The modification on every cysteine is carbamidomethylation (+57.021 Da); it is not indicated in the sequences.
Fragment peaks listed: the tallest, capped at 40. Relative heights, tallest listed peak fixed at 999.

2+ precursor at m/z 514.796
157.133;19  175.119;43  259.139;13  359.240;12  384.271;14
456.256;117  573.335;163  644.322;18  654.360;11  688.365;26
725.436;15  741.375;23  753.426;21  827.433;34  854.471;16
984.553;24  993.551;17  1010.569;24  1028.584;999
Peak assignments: y1 (175.119), y5 (573.335), y6 (688.365), b4 (456.256), b6 (654.360), b7 (753.426), b8 (854.471), y2-17 (259.139), y7-17 (827.433), a2 (157.133), prec (1028.584)
First choice: ALRDPTVTR, 0.99
Calculated mass: 1027.5774 Da; Bond coverage: 5 of 8; From protein: Laminin subunit alpha-5 (LAMA5, O15230); Residues: 277-285; Species: Homo sapiens; Precursor neutral mass: 1027.577 Da; Stretches of unproven order: A1-R3, P5-T6

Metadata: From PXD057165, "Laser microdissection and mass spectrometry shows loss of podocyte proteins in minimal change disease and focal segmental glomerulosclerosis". The sample was taken from Homo sapiens. Sample details: material: kidney glomeruli (laser-microdissected, FFPE biopsy); clinical group: membranous nephropathy. Enzyme used for proteolysis: trypsin. Tandem mass spectra were obtained on Q Exactive.